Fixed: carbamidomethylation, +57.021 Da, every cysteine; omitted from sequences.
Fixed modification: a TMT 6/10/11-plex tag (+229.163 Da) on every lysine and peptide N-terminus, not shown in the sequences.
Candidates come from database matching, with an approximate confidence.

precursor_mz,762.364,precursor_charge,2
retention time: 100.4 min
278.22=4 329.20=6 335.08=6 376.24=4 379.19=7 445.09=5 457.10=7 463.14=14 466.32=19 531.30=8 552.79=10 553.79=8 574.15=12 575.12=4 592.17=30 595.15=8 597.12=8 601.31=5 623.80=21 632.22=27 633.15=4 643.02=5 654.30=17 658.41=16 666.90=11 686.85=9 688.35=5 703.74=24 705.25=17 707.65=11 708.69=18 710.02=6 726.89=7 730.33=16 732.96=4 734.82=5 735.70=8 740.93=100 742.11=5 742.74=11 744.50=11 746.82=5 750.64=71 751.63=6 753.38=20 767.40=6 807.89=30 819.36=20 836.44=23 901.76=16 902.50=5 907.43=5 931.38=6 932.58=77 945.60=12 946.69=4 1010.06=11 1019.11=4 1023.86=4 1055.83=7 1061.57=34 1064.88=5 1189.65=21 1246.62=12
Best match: VCQAMIEQGCV (prob. 0.99)
Molecular formula: C59[13C]4H107N16[15N]O20S3
Explained intensity: 33%
Bond coverage: 8 of 10
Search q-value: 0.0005
Precursor neutral mass: 1522.713 Da
Order not fixed by the main ion series: C2-Q3, C10-V11
Annotated peaks: 278.22 -> y2; 329.20 -> b1; 335.08 -> y3; 463.14 -> y4; 574.15 -> y5-H2O; 575.12 -> y5-H2O 13C; 592.17 -> y5; 705.25 -> y6; 753.38 -> prec-H2O 2+; 819.36 -> b5; 836.44 -> y7; 907.43 -> y8; 932.58 -> b6; 1061.57 -> b7; 1189.65 -> b8; 1246.62 -> b9

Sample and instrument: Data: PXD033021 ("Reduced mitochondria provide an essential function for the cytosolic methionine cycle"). Sample source (organism): Paratrimastix pyriformis. Conditions of this sample: material: cells; tmt channels: differential centrifugation subcellular fractions (LOPIT). The proteins had been digested by trypsin. Tandem mass spectra were obtained on Orbitrap Fusion by means of CID fragmentation. Expect fragment mass errors of up to 0.5 m/z.